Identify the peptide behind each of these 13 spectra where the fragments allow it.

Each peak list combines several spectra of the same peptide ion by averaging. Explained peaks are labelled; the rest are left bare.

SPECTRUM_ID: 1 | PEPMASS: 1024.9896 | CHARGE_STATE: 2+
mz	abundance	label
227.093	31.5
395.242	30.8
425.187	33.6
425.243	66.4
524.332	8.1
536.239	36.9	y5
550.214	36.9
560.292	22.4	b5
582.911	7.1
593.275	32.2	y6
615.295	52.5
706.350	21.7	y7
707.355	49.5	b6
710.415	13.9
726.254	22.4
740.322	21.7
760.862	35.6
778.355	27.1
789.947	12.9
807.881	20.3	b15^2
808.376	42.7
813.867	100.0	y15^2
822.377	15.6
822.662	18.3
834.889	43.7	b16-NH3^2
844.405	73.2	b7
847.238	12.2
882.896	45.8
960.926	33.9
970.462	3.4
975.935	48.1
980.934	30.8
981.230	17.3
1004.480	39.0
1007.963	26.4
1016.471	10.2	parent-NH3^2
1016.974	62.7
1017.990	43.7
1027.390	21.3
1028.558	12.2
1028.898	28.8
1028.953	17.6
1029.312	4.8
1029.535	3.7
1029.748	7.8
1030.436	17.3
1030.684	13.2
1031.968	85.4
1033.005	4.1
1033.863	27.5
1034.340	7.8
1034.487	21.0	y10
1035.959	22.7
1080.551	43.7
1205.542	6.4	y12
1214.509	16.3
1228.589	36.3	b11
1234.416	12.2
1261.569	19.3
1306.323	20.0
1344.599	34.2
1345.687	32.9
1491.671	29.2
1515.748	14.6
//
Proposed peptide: VSVHHFHGNNVDLGTAC[+57.0215]GK
Certainty: 99%
Competing matches: none

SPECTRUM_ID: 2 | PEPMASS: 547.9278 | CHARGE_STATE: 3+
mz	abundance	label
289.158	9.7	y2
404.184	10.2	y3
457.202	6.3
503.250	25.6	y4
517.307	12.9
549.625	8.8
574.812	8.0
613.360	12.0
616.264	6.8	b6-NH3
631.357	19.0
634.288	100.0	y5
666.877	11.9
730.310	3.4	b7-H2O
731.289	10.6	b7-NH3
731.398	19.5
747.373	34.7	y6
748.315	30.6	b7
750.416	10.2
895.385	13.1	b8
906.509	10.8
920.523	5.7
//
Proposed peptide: YQGLGNDFIMVDNR
Certainty: 90%
Competing matches: none

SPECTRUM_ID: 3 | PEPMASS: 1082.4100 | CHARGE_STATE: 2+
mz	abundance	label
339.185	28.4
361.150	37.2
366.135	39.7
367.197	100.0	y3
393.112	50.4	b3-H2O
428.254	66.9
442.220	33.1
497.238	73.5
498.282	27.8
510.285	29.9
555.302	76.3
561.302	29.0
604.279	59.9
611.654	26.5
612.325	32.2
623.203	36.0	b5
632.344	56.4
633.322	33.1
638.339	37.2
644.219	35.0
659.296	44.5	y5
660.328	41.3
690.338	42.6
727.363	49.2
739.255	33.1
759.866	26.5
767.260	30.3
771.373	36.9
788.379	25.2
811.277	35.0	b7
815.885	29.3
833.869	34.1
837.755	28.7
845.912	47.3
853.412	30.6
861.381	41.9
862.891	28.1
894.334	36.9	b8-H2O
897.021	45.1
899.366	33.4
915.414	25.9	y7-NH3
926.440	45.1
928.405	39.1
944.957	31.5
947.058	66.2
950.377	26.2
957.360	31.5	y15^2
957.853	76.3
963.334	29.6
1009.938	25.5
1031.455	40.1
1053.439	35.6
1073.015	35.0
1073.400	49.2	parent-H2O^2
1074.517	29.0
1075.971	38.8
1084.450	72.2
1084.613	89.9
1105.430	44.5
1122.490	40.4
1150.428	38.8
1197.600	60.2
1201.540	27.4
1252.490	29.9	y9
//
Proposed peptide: YSC[+57.0215]PDSTTC[+57.0215]C[+57.0215]C[+57.0215]IYEYGK
Certainty: 90%
Competing matches: none

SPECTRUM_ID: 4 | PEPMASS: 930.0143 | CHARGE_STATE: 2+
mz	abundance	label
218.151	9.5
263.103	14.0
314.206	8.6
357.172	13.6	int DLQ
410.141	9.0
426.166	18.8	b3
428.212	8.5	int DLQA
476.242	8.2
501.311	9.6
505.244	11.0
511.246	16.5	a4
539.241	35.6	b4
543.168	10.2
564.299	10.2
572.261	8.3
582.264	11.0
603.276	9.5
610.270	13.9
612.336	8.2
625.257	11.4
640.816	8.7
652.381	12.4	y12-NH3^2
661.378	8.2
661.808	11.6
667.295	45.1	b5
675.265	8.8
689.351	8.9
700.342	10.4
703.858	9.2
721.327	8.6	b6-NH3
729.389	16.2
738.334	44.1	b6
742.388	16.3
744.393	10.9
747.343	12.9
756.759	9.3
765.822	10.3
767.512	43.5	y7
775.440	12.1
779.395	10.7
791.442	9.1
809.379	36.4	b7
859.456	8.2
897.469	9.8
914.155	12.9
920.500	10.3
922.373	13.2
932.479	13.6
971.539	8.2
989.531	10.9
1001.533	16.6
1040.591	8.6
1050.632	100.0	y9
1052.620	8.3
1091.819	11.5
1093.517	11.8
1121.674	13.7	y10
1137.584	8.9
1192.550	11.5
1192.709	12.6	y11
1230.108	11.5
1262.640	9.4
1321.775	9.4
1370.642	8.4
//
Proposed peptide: YFDLQAAPWPLGVLIR
Certainty: 90%
Competing matches: none

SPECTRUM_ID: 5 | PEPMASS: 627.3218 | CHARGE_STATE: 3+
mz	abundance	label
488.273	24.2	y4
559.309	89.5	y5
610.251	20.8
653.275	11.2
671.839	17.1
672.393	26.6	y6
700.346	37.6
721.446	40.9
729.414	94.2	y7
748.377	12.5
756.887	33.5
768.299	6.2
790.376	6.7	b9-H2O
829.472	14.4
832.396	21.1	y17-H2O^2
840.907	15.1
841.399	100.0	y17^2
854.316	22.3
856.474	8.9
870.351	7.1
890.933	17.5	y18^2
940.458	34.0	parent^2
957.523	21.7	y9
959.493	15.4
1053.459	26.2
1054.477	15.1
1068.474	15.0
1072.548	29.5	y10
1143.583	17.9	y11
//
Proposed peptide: VVADAGHSAN[+0.9840]EVGIAAELR
Certainty: 99%
Competing matches: none

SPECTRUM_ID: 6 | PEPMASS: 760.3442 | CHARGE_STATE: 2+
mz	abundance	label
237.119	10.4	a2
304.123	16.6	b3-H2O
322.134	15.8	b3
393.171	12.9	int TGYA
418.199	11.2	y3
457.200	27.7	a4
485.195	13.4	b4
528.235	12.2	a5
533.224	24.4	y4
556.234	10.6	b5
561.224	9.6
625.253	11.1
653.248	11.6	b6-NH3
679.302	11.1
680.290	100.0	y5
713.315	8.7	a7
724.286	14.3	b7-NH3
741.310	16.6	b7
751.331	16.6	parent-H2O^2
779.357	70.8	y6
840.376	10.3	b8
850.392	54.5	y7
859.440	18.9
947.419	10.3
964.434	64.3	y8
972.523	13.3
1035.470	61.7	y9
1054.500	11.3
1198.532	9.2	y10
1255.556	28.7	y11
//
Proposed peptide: YTGYANAVFDQDR
Certainty: 99%
Competing matches: none

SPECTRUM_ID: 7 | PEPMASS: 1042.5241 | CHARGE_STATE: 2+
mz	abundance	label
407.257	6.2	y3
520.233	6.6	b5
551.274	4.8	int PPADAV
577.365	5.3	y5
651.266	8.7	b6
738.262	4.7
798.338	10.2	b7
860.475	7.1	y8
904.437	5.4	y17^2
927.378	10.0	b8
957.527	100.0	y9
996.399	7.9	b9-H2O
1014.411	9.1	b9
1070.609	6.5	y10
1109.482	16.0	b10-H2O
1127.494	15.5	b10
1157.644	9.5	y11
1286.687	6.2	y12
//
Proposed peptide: YIAGDMFESIPPADAVFLK
Certainty: 99%
Competing matches: none

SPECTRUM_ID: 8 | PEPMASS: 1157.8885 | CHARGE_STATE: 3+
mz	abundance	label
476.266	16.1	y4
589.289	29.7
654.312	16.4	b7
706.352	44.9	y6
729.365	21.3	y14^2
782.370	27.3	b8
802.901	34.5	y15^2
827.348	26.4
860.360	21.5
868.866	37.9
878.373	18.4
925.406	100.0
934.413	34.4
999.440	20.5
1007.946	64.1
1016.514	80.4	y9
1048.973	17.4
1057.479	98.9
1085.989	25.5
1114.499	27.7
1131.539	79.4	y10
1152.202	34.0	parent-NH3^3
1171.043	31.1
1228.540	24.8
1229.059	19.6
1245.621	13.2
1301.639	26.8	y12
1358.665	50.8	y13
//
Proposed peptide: VPNSQGAQSENDPNNTTIFVGGLDPNVTEDTLK
Certainty: 90%
Competing matches: none

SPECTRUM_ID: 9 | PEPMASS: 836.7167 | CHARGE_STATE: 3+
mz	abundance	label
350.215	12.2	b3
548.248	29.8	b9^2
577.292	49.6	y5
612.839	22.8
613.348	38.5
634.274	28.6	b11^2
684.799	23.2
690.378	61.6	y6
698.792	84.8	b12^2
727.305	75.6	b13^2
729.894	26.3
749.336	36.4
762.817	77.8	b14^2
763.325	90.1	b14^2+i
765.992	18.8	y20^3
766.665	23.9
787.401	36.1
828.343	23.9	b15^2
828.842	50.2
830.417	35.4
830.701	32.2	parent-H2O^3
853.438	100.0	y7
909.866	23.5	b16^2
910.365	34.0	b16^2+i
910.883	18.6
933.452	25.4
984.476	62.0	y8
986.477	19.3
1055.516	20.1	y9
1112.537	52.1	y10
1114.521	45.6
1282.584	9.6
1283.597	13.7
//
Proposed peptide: VLHFHN[+0.9840]NMTGDEGAMYIAEMVK
Certainty: 55%
Competing matches: VLHFHNN[+0.9840]MTGDEGAMYIAEMVK, 35%

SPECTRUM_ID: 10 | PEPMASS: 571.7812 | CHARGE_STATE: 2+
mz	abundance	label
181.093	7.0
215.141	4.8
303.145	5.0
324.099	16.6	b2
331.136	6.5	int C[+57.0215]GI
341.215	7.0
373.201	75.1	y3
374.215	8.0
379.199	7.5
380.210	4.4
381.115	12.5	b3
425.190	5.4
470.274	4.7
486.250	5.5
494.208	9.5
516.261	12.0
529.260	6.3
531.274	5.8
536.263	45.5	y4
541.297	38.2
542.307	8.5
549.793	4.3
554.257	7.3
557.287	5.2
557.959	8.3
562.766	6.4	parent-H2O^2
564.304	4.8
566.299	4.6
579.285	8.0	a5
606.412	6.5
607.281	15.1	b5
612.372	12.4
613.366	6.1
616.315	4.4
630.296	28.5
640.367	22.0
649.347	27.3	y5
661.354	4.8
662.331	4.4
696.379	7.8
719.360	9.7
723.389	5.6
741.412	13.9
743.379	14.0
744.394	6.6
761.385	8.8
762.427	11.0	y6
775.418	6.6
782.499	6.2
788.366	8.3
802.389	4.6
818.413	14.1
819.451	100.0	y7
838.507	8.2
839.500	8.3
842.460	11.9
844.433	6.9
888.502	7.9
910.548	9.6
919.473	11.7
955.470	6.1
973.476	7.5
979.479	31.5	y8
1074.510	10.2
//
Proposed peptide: YC[+57.0215]GILYPEK
Certainty: 99%
Competing matches: none

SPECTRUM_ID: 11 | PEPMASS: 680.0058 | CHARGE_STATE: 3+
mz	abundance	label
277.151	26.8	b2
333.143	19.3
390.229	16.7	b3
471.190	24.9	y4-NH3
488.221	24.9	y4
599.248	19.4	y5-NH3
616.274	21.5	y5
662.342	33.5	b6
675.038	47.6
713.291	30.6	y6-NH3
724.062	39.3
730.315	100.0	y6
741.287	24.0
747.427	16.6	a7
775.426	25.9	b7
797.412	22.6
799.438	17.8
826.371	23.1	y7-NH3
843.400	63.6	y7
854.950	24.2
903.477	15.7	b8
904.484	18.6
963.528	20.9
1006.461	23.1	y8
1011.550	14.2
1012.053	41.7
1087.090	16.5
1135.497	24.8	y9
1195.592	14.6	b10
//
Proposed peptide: YLLQSGLQEYLNQQGFH
Certainty: 99%
Competing matches: none

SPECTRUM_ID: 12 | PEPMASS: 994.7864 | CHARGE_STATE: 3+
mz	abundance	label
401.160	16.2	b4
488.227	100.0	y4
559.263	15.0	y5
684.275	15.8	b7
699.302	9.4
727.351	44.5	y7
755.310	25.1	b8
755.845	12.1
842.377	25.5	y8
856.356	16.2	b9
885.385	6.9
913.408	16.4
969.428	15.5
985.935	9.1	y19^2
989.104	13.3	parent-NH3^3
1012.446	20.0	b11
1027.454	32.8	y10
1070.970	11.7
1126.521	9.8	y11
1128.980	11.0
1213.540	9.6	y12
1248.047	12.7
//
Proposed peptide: VDGEPDAATGVEQQIDGSSVNADPAAPEDK
Certainty: 90%
Competing matches: none

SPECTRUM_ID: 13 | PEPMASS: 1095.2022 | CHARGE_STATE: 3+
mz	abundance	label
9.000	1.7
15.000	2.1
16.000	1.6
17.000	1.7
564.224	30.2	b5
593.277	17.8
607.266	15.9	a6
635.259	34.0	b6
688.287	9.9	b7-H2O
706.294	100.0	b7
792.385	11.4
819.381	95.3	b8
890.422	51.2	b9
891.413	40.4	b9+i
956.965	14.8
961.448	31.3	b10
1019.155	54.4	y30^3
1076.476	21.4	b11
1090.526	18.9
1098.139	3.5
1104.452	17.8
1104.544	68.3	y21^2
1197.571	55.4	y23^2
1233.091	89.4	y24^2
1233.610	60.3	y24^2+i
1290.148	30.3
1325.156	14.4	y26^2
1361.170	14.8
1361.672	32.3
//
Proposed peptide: VEYGDAAIAADPAGAHVISHAFPHTYGQPIAH
Certainty: 60%
Competing matches: none

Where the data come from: Origin (species): Zea mays. The fragmentation method was CID.